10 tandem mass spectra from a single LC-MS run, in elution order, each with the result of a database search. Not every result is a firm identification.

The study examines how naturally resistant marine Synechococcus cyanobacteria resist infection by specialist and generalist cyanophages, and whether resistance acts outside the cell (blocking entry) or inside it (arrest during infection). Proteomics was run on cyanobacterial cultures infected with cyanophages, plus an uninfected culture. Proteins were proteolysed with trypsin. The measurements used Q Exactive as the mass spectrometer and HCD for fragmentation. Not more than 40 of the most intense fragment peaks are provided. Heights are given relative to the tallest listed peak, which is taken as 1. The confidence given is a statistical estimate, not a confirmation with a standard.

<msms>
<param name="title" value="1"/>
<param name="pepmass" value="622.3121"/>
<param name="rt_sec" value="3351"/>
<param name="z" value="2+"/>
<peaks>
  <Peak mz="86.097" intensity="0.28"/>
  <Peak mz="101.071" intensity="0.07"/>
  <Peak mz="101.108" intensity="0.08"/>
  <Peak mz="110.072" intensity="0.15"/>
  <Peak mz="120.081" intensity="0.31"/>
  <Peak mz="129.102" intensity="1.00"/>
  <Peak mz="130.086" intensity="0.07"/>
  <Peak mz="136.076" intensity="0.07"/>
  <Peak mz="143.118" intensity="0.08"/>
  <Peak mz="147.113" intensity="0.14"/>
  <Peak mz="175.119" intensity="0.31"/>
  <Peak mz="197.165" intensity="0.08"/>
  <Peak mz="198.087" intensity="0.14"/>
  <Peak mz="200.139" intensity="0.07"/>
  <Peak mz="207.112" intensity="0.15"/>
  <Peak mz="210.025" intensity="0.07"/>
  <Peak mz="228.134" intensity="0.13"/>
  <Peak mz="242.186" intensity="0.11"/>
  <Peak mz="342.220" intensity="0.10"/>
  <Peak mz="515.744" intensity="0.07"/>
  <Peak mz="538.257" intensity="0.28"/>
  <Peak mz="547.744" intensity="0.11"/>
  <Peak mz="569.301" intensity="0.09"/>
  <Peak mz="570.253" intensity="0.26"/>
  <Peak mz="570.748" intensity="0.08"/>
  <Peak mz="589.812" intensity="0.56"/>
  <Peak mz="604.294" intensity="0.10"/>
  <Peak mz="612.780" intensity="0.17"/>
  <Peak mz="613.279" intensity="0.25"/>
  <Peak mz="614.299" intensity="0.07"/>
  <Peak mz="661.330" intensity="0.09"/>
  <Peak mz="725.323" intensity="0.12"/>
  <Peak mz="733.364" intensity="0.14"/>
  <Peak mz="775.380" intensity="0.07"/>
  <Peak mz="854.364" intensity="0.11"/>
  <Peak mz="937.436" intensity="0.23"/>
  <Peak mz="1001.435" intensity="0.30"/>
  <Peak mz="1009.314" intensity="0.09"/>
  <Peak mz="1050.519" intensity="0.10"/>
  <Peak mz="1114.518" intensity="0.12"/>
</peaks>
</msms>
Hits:
- KLFESQTSM[Oxidation]R via the M+1 peak (99%)
Matched intensity: 41%
Neutral mass: 1242.610 Da (M+1 peak)
Ions assigned:
- 86.097: immonium L/I
- 101.071: immonium Q
- 101.108: a1
- 120.081: immonium F
- 175.119: y1
- 242.186: b2
- 589.812: p-CH4SO++
- 661.330: y6-CH4SO
- 725.323: y6
- 854.364: y7
- 937.436: y8-CH4SO
- 1001.435: y8
- 1050.519: y9-CH4SO
- 1114.518: y9

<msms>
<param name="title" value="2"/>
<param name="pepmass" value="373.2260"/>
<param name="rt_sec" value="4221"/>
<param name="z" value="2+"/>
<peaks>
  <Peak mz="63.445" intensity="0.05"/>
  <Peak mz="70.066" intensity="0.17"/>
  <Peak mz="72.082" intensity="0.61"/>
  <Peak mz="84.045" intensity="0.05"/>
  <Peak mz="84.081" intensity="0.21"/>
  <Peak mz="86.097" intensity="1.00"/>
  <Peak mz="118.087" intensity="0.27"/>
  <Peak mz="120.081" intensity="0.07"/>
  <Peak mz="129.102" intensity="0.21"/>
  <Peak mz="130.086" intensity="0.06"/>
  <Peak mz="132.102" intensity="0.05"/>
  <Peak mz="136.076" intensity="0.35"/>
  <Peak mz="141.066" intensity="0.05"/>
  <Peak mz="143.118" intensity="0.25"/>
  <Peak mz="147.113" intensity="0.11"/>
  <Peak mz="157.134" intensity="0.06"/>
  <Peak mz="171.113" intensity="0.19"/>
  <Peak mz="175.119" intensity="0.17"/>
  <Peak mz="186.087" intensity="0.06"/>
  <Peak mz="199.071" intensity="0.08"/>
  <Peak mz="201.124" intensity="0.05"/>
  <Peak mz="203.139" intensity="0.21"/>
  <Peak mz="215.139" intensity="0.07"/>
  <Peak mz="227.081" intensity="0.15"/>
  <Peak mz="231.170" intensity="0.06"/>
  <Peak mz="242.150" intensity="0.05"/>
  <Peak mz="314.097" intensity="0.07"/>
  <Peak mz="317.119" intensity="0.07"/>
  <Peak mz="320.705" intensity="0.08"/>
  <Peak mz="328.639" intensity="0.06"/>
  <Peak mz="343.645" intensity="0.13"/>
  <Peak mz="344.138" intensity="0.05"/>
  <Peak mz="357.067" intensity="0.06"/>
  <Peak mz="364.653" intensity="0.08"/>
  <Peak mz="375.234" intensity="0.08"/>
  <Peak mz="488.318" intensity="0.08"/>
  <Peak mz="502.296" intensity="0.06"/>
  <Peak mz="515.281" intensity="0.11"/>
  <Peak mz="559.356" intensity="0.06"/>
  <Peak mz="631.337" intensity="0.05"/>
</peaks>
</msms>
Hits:
- GGAALSIR via the M+1 peak (35%)
- SKEAVLV (5%)
More than one peptide fits the precursor and some of the fragments.
Neutral mass: 744.437 Da (M+1 peak)
Ions assigned for the leading candidate:
- 86.097: immonium L/I
- 175.119: y1
- 186.087: b3
- 375.234: y3
- 488.318: y4
- 559.356: y5

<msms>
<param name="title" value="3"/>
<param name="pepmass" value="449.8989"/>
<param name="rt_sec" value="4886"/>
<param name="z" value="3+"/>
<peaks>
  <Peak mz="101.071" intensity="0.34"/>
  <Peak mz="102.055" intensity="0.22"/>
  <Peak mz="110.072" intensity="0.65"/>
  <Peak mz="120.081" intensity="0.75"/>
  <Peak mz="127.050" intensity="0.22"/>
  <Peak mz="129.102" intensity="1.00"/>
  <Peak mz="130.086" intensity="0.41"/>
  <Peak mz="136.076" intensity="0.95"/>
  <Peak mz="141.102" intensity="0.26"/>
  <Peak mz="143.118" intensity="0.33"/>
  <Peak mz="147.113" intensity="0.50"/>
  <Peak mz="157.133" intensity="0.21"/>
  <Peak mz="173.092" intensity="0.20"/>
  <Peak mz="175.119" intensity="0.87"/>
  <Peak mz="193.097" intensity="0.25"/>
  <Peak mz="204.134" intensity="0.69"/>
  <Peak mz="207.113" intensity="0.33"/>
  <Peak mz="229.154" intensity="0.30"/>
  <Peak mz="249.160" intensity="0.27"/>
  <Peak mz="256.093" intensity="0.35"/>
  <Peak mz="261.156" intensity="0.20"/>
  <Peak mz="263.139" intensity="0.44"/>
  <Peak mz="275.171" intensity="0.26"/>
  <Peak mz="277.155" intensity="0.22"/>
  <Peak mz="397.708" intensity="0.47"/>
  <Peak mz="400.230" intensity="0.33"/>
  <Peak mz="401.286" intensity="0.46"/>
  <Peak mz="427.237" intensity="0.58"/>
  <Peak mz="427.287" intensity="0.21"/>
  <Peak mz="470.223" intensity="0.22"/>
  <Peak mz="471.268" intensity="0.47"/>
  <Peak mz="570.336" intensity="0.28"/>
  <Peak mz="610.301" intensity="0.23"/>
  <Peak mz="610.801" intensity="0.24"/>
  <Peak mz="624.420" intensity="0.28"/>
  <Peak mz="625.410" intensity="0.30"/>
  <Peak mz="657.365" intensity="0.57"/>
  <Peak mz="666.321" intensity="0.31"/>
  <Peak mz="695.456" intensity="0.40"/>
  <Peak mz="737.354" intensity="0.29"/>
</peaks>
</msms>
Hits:
- KN[Deamidated]YFHSVAPQR (95%)
Matched intensity: 37%
Neutral mass: 1346.675 Da
Ions assigned:
- 101.071: immonium Q
- 110.072: immonium H
- 120.081: immonium F
- 136.076: immonium Y
- 175.119: y1
- 277.155: y5-NH3++
- 400.230: y3
- 471.268: y4
- 570.336: y5
- 610.301: y10++
- 610.801: y10++ M+1
- 657.365: y6

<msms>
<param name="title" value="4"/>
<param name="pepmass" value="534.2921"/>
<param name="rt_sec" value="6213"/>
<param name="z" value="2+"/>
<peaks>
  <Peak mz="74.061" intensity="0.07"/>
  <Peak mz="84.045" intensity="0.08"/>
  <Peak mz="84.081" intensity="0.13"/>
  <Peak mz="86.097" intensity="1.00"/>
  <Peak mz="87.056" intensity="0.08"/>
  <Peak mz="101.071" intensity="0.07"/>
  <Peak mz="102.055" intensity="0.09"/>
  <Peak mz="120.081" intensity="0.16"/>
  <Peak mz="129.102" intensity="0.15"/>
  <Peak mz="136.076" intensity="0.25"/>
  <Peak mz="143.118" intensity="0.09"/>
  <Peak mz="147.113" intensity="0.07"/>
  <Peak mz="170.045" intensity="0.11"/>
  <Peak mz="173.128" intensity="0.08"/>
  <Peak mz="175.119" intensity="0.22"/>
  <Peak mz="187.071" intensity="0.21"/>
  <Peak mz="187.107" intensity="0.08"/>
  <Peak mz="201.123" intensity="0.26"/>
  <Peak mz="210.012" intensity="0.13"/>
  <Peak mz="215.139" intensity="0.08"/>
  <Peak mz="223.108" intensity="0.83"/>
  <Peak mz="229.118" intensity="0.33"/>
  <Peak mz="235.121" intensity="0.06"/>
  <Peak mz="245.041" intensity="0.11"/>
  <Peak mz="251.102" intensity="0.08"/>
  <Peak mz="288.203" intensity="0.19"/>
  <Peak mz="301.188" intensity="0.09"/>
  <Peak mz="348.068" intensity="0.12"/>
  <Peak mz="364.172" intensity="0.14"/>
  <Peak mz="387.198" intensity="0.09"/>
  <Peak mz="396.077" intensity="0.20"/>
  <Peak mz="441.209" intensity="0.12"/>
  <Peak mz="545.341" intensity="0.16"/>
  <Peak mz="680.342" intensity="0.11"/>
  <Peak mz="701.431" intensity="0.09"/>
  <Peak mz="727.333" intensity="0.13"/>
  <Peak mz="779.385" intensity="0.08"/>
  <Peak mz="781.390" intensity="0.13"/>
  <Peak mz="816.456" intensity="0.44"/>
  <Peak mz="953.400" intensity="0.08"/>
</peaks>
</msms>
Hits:
- SYN[Deamidated]GVALVSR via the M+1 peak (30%)
- SYNGVALVSR via the M+2 peak (30%)
Either deamidation, or the instrument picked a heavier isotope.
Neutral mass: 1066.570 Da (M+1 peak)
Ions assigned for the leading candidate:
- 86.097: immonium L/I
- 136.076: immonium Y
- 175.119: y1
- 187.107: int. VS
- 223.108: a2
- 251.102: b2
- 545.341: y5
- 701.431: y7
- 816.456: y8

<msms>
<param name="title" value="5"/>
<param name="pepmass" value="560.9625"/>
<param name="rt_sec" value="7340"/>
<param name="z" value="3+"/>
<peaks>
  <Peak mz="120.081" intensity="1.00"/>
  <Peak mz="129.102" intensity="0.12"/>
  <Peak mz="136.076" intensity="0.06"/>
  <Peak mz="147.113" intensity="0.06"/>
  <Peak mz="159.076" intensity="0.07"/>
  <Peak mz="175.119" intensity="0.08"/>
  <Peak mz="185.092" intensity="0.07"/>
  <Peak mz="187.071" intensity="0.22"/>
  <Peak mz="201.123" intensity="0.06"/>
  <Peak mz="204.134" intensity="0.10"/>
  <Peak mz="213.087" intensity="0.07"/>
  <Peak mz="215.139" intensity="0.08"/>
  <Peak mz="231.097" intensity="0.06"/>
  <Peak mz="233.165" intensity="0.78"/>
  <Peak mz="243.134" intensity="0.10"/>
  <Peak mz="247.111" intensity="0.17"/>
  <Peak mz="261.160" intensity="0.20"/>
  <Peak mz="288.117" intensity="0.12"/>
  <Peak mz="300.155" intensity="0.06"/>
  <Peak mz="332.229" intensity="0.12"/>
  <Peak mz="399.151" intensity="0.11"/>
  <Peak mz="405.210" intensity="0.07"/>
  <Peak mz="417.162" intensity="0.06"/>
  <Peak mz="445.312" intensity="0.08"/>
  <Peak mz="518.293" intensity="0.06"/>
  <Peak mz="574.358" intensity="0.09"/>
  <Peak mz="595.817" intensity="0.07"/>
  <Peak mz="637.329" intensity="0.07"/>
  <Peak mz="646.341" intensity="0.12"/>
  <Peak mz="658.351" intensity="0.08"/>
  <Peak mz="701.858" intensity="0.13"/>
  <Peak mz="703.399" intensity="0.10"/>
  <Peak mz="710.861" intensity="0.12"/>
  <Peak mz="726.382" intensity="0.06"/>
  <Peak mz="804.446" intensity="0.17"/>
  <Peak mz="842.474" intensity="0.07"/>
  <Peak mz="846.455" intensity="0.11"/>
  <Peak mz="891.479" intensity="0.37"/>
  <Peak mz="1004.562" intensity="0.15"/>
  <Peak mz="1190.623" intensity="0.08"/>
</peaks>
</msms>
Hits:
- FLETGELSTEELK[Carbamidomethyl]K (75%)
Neutral mass: 1679.866 Da
Ions assigned:
- 120.081: immonium F
- 129.102: y1-H2O
- 147.113: y1
- 159.076: int. TG
- 187.071: int. GE
- 201.123: int. LS
- 213.087: int. ET-H2O
- 215.139: int. LE-CO
- 231.097: int. ET
- 233.165: a2
- 243.134: int. LE
- 261.160: b2
- 288.117: int. ETG
- 300.155: int. GEL
- 332.229: y2
- 417.162: int. ETGE
- 445.312: y3
- 574.358: y4
- 595.817: y10++
- 646.341: y11++
- 701.858: y12-H2O++
- 703.399: y5
- 710.861: y12++
- 804.446: y6
- 891.479: y7
- 1004.562: y8
- 1190.623: y10

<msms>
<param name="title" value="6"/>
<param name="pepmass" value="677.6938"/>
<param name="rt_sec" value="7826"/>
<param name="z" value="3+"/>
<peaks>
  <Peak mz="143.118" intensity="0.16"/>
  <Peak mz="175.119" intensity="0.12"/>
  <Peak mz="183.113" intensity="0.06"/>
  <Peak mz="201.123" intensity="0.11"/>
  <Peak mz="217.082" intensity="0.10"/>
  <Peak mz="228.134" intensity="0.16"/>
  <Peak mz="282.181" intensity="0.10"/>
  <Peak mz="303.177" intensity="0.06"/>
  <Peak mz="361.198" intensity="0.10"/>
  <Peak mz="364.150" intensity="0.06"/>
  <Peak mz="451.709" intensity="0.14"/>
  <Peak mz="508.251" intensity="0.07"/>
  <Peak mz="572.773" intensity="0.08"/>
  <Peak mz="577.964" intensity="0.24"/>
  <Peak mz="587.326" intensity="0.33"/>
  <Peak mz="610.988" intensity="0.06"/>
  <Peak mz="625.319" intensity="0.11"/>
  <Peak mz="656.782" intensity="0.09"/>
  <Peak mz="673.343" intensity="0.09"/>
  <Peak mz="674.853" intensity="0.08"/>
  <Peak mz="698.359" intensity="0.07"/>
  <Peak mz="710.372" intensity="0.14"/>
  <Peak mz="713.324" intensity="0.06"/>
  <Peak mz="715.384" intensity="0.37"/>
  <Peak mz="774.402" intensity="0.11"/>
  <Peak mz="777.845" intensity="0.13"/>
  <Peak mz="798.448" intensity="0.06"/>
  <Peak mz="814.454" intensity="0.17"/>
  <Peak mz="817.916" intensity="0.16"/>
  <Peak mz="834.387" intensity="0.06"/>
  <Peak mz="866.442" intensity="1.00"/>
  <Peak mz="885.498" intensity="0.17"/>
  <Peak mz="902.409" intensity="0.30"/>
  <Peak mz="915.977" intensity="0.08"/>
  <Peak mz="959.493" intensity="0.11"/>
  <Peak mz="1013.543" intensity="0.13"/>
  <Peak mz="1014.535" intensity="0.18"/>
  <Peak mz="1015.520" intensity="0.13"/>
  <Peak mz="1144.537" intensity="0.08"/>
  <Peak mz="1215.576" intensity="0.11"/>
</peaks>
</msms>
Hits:
- ISVPSQAVGVRPSAS[Formyl]FTSGR (10%)
- ISVPSQAVGVRPSASFTS[Formyl]GR (10%)
- ISVPSQAVGVRPS[Formyl]ASFTSGR (10%)
- ISVPSQAVGVRPSASFT[Formyl]SGR (5%)
The peaks do not settle the modification site.
Neutral mass: 2030.060 Da
Ions assigned for the leading candidate:
- 175.119: y1
- 183.113: b2-H2O
- 201.123: b2
- 228.134: int. AVG
- 282.181: b3-H2O
- 364.150: int. S[Formyl]FT
- 577.964: y17+++
- 610.988: y18+++
- 625.319: y12++
- 674.853: y13++
- 710.372: y14++
- 774.402: y15++
- 817.916: y16++
- 866.442: y17++
- 915.977: y18++
- 959.493: y19++

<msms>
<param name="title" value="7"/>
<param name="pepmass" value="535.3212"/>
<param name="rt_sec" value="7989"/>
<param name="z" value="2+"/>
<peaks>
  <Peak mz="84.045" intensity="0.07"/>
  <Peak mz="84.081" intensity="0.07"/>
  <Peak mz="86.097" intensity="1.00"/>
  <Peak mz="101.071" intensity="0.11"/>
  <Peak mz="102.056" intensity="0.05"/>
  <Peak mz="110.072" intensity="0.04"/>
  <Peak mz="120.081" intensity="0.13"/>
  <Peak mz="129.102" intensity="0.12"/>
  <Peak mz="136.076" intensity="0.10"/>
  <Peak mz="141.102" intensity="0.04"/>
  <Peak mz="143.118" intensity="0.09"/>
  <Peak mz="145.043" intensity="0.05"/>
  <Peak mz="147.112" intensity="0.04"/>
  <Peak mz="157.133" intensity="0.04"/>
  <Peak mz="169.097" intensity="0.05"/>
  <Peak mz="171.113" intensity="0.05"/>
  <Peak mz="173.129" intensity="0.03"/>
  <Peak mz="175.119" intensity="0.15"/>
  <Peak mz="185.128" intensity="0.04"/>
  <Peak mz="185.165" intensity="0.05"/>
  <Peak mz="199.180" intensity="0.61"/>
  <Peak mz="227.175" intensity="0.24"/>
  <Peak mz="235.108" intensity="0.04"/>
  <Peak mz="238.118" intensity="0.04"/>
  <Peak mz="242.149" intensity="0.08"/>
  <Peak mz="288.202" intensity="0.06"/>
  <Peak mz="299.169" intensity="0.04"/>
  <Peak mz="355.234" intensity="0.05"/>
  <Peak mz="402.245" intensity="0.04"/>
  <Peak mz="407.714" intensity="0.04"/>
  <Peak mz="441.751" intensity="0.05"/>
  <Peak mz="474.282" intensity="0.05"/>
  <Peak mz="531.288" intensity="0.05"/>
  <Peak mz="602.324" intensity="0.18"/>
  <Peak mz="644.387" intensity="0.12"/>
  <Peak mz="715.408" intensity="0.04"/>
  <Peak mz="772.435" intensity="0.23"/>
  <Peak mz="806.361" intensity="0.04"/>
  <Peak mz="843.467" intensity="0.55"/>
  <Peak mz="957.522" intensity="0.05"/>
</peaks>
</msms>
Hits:
- LIAGLAEINR (99%)
Matched intensity: 73%
Neutral mass: 1068.628 Da
Ions assigned:
- 84.045: immonium E-H2O
- 86.097: immonium L/I
- 102.056: immonium E
- 143.118: int. GL-CO
- 157.133: int. IA-CO
- 171.113: int. GL
- 175.119: y1
- 185.128: int. IA
- 199.180: a2
- 227.175: b2
- 242.149: int. IAG
- 355.234: b4
- 402.245: y3
- 531.288: y4
- 602.324: y5
- 715.408: y6
- 772.435: y7
- 843.467: y8

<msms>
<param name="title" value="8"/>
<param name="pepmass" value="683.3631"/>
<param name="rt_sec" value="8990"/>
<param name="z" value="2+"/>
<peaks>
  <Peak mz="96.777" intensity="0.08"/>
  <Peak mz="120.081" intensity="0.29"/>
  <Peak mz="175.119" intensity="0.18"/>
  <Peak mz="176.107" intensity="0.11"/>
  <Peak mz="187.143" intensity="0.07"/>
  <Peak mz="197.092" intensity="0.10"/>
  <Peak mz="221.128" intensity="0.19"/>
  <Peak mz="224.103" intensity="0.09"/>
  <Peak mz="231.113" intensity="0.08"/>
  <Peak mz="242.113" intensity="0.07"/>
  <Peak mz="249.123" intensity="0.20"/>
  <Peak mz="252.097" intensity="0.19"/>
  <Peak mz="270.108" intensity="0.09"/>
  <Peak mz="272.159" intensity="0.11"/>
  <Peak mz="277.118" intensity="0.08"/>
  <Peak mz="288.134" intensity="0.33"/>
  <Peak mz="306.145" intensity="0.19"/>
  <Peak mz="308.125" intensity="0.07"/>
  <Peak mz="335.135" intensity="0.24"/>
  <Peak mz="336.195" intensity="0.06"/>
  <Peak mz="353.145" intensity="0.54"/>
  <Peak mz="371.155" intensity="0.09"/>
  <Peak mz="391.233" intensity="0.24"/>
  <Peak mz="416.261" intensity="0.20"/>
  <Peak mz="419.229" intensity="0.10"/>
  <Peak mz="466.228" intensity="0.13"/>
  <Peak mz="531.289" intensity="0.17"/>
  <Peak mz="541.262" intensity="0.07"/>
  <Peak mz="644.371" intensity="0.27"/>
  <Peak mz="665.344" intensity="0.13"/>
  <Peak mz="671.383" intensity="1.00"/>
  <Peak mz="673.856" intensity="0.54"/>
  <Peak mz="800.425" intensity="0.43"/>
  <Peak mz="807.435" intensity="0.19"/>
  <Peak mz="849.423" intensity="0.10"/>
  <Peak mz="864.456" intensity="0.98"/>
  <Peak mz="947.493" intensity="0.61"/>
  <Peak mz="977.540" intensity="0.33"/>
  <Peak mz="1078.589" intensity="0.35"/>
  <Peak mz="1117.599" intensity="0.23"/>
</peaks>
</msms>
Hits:
- FTGLFEPTAGAVR (99%)
Matched intensity: 45%
Neutral mass: 1364.712 Da
Ions assigned:
- 120.081: immonium F
- 175.119: y1
- 221.128: a2
- 231.113: b2-H2O
- 249.123: b2
- 272.159: int. TGL
- 277.118: int. FE
- 288.134: b3-H2O
- 306.145: b3
- 336.195: y7++
- 391.233: a4
- 419.229: b4
- 671.383: y7
- 800.425: y8
- 947.493: y9
- 1117.599: y11

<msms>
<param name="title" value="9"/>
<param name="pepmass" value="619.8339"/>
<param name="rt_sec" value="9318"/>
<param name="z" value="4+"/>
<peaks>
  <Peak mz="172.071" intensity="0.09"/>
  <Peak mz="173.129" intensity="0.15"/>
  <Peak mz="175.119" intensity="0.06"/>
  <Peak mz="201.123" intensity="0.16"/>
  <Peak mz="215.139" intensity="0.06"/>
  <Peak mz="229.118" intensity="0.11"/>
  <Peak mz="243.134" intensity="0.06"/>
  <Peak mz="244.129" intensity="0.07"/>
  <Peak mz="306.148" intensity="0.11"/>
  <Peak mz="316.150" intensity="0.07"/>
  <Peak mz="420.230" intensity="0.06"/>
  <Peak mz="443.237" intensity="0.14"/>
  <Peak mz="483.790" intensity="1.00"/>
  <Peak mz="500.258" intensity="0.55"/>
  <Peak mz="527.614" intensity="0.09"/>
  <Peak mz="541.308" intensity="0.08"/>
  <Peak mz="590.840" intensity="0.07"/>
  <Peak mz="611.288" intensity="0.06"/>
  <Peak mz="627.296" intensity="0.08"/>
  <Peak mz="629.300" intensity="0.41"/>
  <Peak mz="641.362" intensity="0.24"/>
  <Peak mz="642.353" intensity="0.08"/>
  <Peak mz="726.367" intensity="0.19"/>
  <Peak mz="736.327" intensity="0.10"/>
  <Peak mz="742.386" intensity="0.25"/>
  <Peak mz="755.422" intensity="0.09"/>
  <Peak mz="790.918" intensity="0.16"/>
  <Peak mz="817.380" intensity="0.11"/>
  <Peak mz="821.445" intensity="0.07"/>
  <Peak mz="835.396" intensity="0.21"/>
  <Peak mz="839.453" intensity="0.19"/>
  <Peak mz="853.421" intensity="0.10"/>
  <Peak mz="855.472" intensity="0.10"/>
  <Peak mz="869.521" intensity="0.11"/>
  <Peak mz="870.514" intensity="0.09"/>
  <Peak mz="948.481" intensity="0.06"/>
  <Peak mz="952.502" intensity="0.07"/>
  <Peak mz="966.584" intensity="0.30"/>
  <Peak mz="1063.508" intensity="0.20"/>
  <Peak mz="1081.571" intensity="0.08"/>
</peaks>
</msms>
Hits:
- ESGLEHTVIDITVDPPSRPTLAK via the M+1 peak (90%)
Matched intensity: 48%
Neutral mass: 2475.306 Da (M+1 peak)
Ions assigned:
- 201.123: y2-NH3
- 215.139: int. IT
- 229.118: int. ID
- 243.134: int. LE
- 316.150: int. TVD
- 483.790: y9++
- 541.308: y10++
- 590.840: y11++
- 641.362: y12++
- 736.327: b7-H2O
- 755.422: y14++
- 835.396: b8-H2O
- 853.421: b8
- 869.521: y8
- 948.481: b9-H2O
- 966.584: y9
- 1063.508: b10-H2O

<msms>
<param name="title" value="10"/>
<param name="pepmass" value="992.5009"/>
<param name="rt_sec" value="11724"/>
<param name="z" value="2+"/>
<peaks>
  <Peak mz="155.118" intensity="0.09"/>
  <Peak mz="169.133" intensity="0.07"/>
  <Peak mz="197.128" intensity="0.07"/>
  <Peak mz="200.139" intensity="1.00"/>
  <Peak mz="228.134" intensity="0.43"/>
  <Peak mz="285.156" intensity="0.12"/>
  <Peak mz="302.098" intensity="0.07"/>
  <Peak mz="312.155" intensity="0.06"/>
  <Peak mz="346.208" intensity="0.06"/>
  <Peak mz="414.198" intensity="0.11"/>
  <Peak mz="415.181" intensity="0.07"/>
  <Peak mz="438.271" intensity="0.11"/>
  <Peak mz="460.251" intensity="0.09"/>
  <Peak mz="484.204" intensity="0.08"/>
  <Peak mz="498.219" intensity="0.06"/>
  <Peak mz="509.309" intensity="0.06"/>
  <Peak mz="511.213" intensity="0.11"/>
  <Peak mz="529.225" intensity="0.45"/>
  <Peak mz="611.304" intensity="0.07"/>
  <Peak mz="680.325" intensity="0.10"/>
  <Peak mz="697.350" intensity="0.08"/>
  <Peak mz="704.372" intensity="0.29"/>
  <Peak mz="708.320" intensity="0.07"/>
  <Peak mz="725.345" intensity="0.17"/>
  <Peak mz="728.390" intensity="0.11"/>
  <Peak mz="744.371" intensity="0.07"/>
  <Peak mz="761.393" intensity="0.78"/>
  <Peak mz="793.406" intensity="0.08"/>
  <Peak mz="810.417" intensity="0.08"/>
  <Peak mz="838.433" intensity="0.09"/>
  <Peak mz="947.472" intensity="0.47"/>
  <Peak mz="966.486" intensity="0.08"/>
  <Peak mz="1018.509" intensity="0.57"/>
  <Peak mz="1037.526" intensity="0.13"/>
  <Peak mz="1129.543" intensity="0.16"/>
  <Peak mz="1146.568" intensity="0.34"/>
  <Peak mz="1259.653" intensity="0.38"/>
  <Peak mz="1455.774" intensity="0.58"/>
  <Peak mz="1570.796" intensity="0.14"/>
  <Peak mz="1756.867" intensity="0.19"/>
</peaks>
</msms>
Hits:
- [Carbamidomethyl]-GIGEDPVLQAWGPFNQAK (55%)
Neutral mass: 1982.987 Da
Ions assigned:
- 169.133: int. PV-CO
- 197.128: int. PV
- 200.139: a2
- 228.134: b2
- 285.156: b3
- 302.098: int. GED
- 312.155: int. DPV
- 346.208: y3
- 414.198: b4
- 415.181: int. IGED
- 438.271: int. PVLQ
- 460.251: y4
- 509.309: int. PVLQA
- 511.213: b5-H2O
- 529.225: b5
- 697.350: a7
- 704.372: y6
- 725.345: b7
- 728.390: y13++
- 744.371: y7-NH3
- 761.393: y7
- 838.433: b8
- 947.472: y8
- 966.486: b9
- 1018.509: y9
- 1037.526: b10
- 1129.543: y10-NH3
- 1146.568: y10
- 1259.653: y11
- 1455.774: y13
- 1570.796: y14
- 1756.867: y16